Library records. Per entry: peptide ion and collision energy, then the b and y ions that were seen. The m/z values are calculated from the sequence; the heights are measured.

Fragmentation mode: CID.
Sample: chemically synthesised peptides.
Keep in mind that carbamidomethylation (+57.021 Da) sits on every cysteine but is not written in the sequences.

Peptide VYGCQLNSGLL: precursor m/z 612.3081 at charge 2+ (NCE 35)
245.186[0.115] (y2)
320.160[0.038] (b3)
389.239[0.346] (y4)
480.191[0.346] (b4)
503.282[0.846] (y5)
721.334[0.769] (b6)
744.425[0.154] (y7)
835.377[0.385] (b7)
904.456[0.077] (y8)
922.409[0.115] (b8)
961.477[0.115] (y9)
979.430[1.000] (b9)
1092.514[0.923] (b10)

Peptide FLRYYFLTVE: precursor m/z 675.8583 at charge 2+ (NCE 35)
247.129[0.140] (y2)
261.160[0.020] (b2)
348.177[0.120] (y3)
417.261[0.060] (b3)
461.261[0.100] (y4)
502.274[0.040] (b7^2)
545.782[0.140] (y8^2)
552.797[0.240] (b8^2)
580.324[0.220] (b4)
602.332[1.000] (b9^2)
608.329[0.120] (y5)
743.388[0.120] (b5)
771.392[0.020] (y6)
890.456[0.180] (b6)
934.456[0.020] (y7)
1003.540[0.540] (b7)
1090.557[0.100] (y8)
1104.588[0.520] (b8)
1203.641[0.180] (y9)

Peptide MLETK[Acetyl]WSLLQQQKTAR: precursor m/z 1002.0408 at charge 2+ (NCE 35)
347.204[0.090] (y3)
374.174[0.030] (b3)
475.299[0.110] (y4)
543.325[0.010] (y9^2)
586.841[0.030] (y10^2)
603.357[0.140] (y5)
645.328[0.060] (b5)
679.881[0.040] (y11^2)
731.416[0.300] (y6)
764.933[0.120] (y12^2)
815.457[0.280] (y13^2)
831.407[0.100] (b6)
859.474[0.610] (y7)
879.979[0.310] (y14^2)
914.985[0.010] (b15^2)
918.439[0.060] (b7)
936.521[0.070] (y15^2)
972.559[0.530] (y8)
1031.523[0.070] (b8)
1085.643[0.350] (y9)
1144.607[0.090] (b9)
1172.675[1.000] (y10)
1272.666[0.040] (b10)
1358.754[0.890] (y11)
1400.724[0.040] (b11)
1528.859[0.130] (y12)
1629.907[0.050] (y13)
1656.878[0.020] (b13)
1757.925[0.040] (b14)
1758.950[0.030] (y14)
1828.963[0.050] (b15)

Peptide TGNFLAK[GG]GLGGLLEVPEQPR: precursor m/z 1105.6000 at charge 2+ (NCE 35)
400.230[0.050] (y3)
529.273[0.030] (y4)
533.272[0.040] (b5)
569.317[0.040] (y10^2)
604.309[0.010] (b6)
626.326[1.000] (y5)
725.394[0.180] (y6)
846.447[0.150] (b7)
854.437[0.140] (y7)
903.468[0.040] (b8)
905.989[0.010] (b17^2)
967.521[0.100] (y8)
970.018[0.120] (b18^2)
1016.552[0.230] (b9)
1018.544[0.040] (b19^2)
1026.565[0.050] (y18^2)
1073.574[0.160] (b10)
1080.605[0.060] (y9)
1130.595[0.020] (b11)
1137.626[0.100] (y10)
1194.648[0.310] (y11)
1243.679[0.080] (b12)
1307.732[0.030] (y12)
1356.763[0.110] (b13)
1364.753[0.370] (y13)
1485.806[0.160] (b14)
1584.874[0.660] (b15)
1606.891[0.090] (y14)
1677.928[0.030] (y15)
1810.970[0.020] (b17)
1939.028[0.040] (b18)

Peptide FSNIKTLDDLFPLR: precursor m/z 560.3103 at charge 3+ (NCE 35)
175.119[0.010] (y1)
193.132[0.020] (y3^2)
235.108[0.050] (b2)
266.666[0.080] (y4^2)
288.203[0.020] (y2)
323.208[0.020] (y5^2)
380.721[0.020] (y6^2)
385.256[0.770] (y3)
402.734[0.040] (b7^2)
438.235[0.020] (y7^2)
460.248[0.110] (b8^2)
462.235[0.010] (b4)
494.777[0.060] (y8^2)
517.761[0.130] (b9^2)
532.324[1.000] (y4)
545.301[0.140] (y9^2)
574.303[0.220] (b10^2)
590.330[0.070] (b5)
645.408[0.080] (y5)
647.838[0.160] (b11^2)
665.890[0.010] (y11^2)
691.377[0.050] (b6)
722.912[0.200] (y12^2)
760.435[0.080] (y6)
766.428[0.070] (y13^2)
804.461[0.070] (b7)
875.462[0.080] (y7)
919.488[0.050] (b8)
1034.515[0.050] (b9)
1147.599[0.050] (b10)
1294.668[0.010] (b11)

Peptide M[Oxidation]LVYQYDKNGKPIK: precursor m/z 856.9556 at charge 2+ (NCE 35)
261.127[0.151] (b2)
357.250[0.576] (y3)
360.195[0.576] (b3)
485.345[0.061] (y4)
523.258[0.151] (b4)
529.255[0.061] (b8^2)
542.366[0.121] (y5)
586.276[0.061] (b9^2)
595.830[0.121] (y10^2)
614.787[0.061] (b10^2)
651.317[0.121] (b5)
656.409[0.333] (y6)
677.362[0.242] (y11^2)
678.834[0.091] (b11^2)
726.896[0.515] (y12^2)
783.438[0.212] (y13^2)
784.504[1.000] (y7)
814.380[0.576] (b6)
899.531[0.242] (y8)
929.407[0.303] (b7)
1057.502[0.121] (b8)
1062.594[0.394] (y9)
1171.545[0.121] (b9)
1190.653[0.333] (y10)
1228.567[0.061] (b10)
1353.716[0.667] (y11)
1356.662[0.758] (b11)
1452.785[0.091] (y12)
1453.714[0.091] (b12)

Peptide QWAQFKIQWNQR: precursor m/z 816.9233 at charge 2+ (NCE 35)
303.178[0.031] (y2)
315.145[0.031] (b2)
386.182[0.138] (b3)
417.220[0.154] (y3)
422.725[0.015] (y6^2)
451.748[0.031] (b7^2)
486.772[0.077] (y7^2)
514.241[0.062] (b4)
515.777[0.031] (b8^2)
560.307[0.077] (y8^2)
603.300[0.385] (y4)
608.817[0.031] (b9^2)
624.336[0.092] (y9^2)
659.854[0.354] (y10^2)
661.309[0.138] (b5)
665.838[0.031] (b10^2)
729.867[0.062] (b11^2)
731.358[1.000] (y5)
752.894[0.523] (y11^2)
789.404[0.231] (b6)
844.442[0.646] (y6)
902.488[0.169] (b7)
972.537[0.369] (y7)
1030.547[0.077] (b8)
1119.606[0.369] (y8)
1216.626[0.046] (b9)
1247.664[0.138] (y9)
1318.702[0.200] (y10)
1330.669[0.031] (b10)
1458.728[0.077] (b11)